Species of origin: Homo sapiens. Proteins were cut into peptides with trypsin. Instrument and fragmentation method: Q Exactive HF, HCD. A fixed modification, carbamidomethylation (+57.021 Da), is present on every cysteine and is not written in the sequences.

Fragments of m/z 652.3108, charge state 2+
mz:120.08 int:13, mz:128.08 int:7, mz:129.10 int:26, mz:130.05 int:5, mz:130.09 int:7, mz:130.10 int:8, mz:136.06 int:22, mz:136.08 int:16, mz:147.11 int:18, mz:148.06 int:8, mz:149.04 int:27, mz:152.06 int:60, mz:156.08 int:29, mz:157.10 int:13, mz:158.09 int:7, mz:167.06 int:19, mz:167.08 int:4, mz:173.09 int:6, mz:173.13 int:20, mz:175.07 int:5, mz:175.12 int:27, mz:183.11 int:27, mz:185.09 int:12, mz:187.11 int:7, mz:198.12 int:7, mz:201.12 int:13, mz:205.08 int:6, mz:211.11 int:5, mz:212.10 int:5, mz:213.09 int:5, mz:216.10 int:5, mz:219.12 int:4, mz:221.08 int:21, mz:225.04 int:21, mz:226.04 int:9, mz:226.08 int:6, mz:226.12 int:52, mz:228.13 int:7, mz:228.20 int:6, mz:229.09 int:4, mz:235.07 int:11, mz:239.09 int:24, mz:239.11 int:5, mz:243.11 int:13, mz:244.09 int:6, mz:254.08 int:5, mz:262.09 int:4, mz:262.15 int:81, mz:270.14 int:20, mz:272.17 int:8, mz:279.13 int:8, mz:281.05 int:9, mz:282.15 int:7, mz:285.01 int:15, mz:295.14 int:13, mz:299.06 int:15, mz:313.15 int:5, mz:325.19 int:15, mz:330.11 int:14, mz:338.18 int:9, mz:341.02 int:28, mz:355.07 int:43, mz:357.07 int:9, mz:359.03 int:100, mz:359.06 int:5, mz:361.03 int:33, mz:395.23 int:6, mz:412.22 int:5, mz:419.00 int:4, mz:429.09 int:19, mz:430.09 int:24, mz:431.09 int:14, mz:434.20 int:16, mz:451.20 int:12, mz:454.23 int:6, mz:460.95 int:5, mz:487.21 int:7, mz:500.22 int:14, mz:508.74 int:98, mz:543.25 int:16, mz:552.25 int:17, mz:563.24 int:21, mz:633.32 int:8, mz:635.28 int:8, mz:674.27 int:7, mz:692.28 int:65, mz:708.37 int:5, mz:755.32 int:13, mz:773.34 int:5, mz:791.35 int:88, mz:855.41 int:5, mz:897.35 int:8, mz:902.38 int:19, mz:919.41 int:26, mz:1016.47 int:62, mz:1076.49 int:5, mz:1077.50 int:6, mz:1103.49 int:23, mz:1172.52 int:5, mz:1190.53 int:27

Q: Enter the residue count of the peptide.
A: It contains 12 residues.

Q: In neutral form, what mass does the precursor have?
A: Multiplying (m/z − 1.00728) by 2 gives a neutral mass of 1302.607 Da.

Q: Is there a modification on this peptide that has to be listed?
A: No.

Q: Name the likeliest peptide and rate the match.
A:
- ISSPQVEEGDSR [0.99]

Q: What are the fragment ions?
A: 175.12 [y1 +R] | 262.15 [y2 +S] | 434.20 [y4 +GD] | 563.24 [y5 +E] | 692.28 [y6 +E] | 791.35 [y7 +V] | 919.41 [y8 +Q] | 1016.47 [y9 +P] | 508.74 [y9^2+] | 1103.49 [y10 +S] | 552.25 [y10^2+] | 1190.53 [y11 +S] | 201.12 [b2 +IS] | 158.09 [y1-NH3] | 674.27 [y6-H2O] | 773.34 [y7-H2O] | 902.38 [y8-NH3] | 451.20 [y8-H2O^2+] | 500.22 [y9-NH3^2+] | 543.25 [y10-H2O^2+] | 1172.52 [y11-H2O] | 183.11 [b2-H2O] | 270.14 [b3-H2O] | 173.13 [a2] | 157.10 [internal SP-CO] | 167.08 [internal SP-H2O] | 175.07 [internal SS] | 185.09 [internal SP] | 198.12 [internal PQ-CO] | 226.12 [internal PQ] | 228.13 [internal QV] | 295.14 [internal SPQ-H2O] | 313.15 [internal SPQ] | 325.19 [internal PQV] | 412.22 [internal SPQV] | 454.23 [internal PQVE]

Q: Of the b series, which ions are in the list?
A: b2.

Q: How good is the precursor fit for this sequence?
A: The calculated m/z is 652.3099, so the error is +1.4 ppm.